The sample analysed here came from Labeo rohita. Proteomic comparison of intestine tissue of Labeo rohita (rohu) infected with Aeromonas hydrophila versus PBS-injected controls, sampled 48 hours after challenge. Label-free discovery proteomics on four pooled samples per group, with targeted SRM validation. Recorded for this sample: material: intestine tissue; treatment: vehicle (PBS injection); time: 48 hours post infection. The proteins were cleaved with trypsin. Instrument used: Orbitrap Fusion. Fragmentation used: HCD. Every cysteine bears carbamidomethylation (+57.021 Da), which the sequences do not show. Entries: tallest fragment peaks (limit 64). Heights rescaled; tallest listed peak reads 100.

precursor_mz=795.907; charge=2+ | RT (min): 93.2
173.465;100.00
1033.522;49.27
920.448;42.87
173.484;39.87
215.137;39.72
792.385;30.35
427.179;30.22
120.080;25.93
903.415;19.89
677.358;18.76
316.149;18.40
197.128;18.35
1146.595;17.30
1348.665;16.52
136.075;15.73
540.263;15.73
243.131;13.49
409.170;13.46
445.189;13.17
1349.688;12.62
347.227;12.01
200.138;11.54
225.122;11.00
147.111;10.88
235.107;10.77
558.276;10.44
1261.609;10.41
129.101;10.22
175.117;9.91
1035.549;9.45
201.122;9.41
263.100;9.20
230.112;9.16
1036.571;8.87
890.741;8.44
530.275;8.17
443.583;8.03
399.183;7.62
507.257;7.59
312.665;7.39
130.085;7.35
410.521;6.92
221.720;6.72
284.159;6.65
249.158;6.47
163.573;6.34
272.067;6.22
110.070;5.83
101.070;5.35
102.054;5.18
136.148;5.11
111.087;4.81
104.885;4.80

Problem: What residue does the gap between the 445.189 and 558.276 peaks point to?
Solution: The residue mass of leucine or isoleucine (L/I) is 113.084, which matches the gap of 113.087.

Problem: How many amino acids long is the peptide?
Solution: Residue count: 14.

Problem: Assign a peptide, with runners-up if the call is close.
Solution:
#1 ELSDLLQDGLCSLK	0.99

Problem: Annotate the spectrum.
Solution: 101.070 immonium Q; 102.054 a1; 129.101 y1-H2O; 130.085 y1-NH3; 147.111 y1; 201.122 int. LS; 215.137 a2; 225.122 b2-H2O; 243.131 b2; 316.149 int. LSD; 347.227 y3; 427.179 b4-H2O; 445.189 b4; 507.257 y4; 530.275 a5; 540.263 b5-H2O; 558.276 b5; 677.358 y6; 792.385 y7; 903.415 y8-NH3; 920.448 y8; 1033.522 y9; 1146.595 y10; 1348.665 y12

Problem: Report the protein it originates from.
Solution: Ribonuclease inhibitor (H4Q32_027275, A0ABQ8LJH9), residues 193 to 206.